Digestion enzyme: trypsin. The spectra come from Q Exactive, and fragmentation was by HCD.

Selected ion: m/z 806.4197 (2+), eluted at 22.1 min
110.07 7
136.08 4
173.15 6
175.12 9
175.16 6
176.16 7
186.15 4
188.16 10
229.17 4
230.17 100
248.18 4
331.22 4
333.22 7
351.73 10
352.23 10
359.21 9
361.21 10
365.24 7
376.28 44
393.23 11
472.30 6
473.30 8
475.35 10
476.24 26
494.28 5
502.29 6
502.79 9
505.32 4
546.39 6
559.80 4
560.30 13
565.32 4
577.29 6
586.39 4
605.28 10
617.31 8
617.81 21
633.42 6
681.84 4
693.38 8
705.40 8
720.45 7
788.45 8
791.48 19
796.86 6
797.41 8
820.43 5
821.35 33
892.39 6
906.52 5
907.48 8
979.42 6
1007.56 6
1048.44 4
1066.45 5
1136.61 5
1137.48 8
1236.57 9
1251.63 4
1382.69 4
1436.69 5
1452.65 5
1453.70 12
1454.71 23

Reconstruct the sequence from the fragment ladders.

Given a precursor m/z of 806.4197 and a charge of 2+, the neutral mass equals 1610.825 Da.

We read the y series from the C-terminus, starting from water plus a proton (19.018):
y1 376.28: +357.26 = K(+229.16)
y2 475.35: +99.07 = V
y3 546.39: +71.04 = A
y4 633.42: +87.03 = S
y5 720.45: +87.03 = S
y6 791.48: +71.03 = A
y7 906.52: +115.04 = D
y8 1007.56: +101.04 = T
y9 1136.61: +129.05 = E
y10 1251.63: +115.02 = D
Interval from the last y ion to the full peptide (MH+): 360.20 = M with the terminal +229.16

The b-ion series, read from the N-terminus, with a start of 1.007 (one proton):
b1 361.21: +360.20 = M with the terminal +229.16
b2 476.24: +115.03 = D
b3 605.28: +129.04 = E
b5 821.35: +216.07 = a gap that may be D + T, or E + S (this step gives no order)
b6 892.39: +71.04 = A
b7 979.42: +87.03 = S
b8 1066.45: +87.03 = S
b9 1137.48: +71.03 = A
Difference between MH+ less water and the last b ion: 456.34 = a gap that may be K(+229.16) + V (this step gives no order)

Spectrum assigned to [+229.1629]-MDETDASSAVK[+229.1629] (calc. 1610.823 Da).

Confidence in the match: 0.99
Peak assignments:
- y(1), 376.28
- y(2), 475.35
- y(3), 546.39
- y(4), 633.42
- y(5), 720.45
- y(6), 791.48
- y(7), 906.52
- y(8), 1007.56
- y(9), 1136.61
- y(10), 1251.63
- b(1), 361.21
- b(2), 476.24
- b(3), 605.28
- b(5), 821.35
- b(6), 892.39
- b(7), 979.42
- b(8), 1066.45
- b(9), 1137.48
- b(10), 1236.57
- y(9)-H2O²⁺, 559.80
- y(9)-NH3²⁺, 560.30
- y(10)-H2O²⁺, 617.31
- y(10)-NH3²⁺, 617.81
- b(8)-H2O, 1048.44
- a(1), 333.22
- a(3), 577.29
- precursor-H2O²⁺, 797.41
- intact tag, 230.17
Probably mixed in: [+229.1629]-YTAQVDAEEK[+229.1629], charge 2, m/z 806.44; its peaks: b(2) 494.28, y(2) 505.32, b(3) 565.32, b(4) 693.38, y(4) 705.40, b(6) 907.48